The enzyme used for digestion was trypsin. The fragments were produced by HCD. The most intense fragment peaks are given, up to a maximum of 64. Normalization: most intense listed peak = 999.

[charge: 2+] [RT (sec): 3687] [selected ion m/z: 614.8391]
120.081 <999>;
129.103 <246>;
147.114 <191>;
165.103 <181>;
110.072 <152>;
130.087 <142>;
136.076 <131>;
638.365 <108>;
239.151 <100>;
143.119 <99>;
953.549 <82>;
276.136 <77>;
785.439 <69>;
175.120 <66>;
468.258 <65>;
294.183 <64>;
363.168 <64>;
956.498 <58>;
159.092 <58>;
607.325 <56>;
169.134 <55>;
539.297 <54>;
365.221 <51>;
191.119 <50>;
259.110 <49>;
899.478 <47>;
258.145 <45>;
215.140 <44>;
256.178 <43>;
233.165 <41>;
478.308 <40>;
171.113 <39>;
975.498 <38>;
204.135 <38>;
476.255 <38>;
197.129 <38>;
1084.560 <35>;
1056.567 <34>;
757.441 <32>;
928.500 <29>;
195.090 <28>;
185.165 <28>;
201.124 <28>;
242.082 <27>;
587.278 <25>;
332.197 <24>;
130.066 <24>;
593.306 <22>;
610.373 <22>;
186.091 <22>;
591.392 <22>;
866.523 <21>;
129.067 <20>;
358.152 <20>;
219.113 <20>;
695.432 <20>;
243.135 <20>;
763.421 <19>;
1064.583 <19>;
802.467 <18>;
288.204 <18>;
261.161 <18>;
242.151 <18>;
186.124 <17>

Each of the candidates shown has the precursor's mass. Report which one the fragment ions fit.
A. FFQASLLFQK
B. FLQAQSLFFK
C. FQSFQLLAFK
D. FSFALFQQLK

Candidate C, FQSFQLLAFK.

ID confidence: 99%
Fragment matches:
| m/z | ion |
|---|---|
| 120.081 | immonium F |
| 129.103 | y1-H2O |
| 130.087 | y1-NH3 |
| 147.114 | y1 |
| 191.119 | int AF-CO |
| 219.113 | int AF |
| 242.151 | int QL |
| 259.110 | b2-NH3 |
| 276.136 | b2 |
| 294.183 | y2 |
| 332.197 | int LAF |
| 363.168 | b3 |
| 365.221 | y3 |
| 476.255 | int SFQL |
| 478.308 | y4 |
| 591.392 | y5 |
| 866.523 | y7 |
| 953.549 | y8 |
| 1064.583 | y9-NH3 |